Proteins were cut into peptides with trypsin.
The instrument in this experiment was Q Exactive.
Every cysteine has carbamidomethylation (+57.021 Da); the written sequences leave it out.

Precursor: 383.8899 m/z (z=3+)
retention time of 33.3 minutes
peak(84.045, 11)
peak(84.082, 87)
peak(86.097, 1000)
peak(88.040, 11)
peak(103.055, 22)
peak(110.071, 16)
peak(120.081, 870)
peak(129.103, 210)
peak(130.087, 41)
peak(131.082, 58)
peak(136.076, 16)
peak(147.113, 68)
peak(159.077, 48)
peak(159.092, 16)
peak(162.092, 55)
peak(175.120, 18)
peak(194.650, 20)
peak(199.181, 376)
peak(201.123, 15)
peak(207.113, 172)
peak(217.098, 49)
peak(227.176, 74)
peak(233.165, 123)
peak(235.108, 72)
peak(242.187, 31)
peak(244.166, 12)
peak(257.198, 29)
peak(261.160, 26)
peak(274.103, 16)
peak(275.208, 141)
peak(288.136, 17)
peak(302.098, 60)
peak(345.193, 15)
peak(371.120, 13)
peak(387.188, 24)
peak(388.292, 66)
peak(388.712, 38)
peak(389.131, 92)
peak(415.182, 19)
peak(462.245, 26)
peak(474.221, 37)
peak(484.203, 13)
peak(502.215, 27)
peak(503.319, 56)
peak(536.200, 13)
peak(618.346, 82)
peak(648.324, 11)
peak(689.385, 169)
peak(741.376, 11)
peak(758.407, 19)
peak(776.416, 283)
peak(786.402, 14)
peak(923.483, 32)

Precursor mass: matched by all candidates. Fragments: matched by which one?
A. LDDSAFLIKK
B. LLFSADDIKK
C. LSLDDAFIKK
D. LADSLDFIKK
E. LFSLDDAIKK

The answer is B, LLFSADDIKK. Ion matches (b and y): 5 for A, 13 for B, 5 for C, 5 for D and 7 for E.

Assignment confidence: very strong
Fragment ions: 147.113 is y1, 275.208 is y2, 388.292 is y3, 194.650 is y3++, 503.319 is y4, 618.346 is y5, 689.385 is y6, 345.193 is y6++, 776.416 is y7, 388.712 is y7++, 923.483 is y8, 462.245 is y8++, 227.176 is b2, 129.103 is y1-H2O, 130.087 is y1-NH3, 257.198 is y2-H2O, 758.407 is y7-H2O, 199.181 is a2, 131.082 is internal SA-CO, 159.077 is internal SA, 207.113 is internal FS-CO, 217.098 is internal FS-H2O, 233.165 is internal LF-CO, 235.108 is internal FS, 242.187 is internal IK, 261.160 is internal LF, 274.103 is internal SAD, 302.098 is internal ADD, 389.131 is internal SADD, 415.182 is internal ADDI, 84.082 is Imm-K-NH3, 86.097 is Imm-L/I, 88.040 is Imm-D, 120.081 is Imm-F